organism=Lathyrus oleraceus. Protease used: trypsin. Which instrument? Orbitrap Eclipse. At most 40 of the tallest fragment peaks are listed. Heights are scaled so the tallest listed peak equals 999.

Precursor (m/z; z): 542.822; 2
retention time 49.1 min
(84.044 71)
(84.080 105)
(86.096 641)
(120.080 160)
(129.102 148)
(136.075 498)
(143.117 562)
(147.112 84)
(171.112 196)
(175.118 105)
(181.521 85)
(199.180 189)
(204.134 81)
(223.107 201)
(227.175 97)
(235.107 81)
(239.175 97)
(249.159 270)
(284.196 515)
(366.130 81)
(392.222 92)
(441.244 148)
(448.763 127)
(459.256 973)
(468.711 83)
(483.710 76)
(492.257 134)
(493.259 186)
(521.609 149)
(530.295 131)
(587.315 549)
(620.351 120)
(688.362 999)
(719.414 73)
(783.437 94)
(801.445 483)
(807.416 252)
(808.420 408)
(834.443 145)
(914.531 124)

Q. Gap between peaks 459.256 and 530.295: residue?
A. A difference of 71.039 is observed; it matches alanine (A), residue mass 71.037.

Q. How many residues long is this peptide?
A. 12 residues.

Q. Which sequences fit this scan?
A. GILLTGAPGTGK
P(correct): 99%

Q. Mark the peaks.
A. 84.080 K-NH3 immonium, 86.096 L/I immonium, 129.102 y1-H2O, 143.117 a2, 147.112 y1, 171.112 b2, 199.180 int IL-CO, 204.134 y2, 227.175 int IL, 284.196 b3, 392.222 y9-H2O++, 441.244 y5-H2O, 448.763 y10-H2O++, 459.256 y5, 530.295 y6, 587.315 y7, 688.362 y8, 783.437 y9-H2O, 801.445 y9, 914.531 y10

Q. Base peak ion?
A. mz=688.362; ion=y8; description=the last 8 residues (TGAPGTGK), charge 1+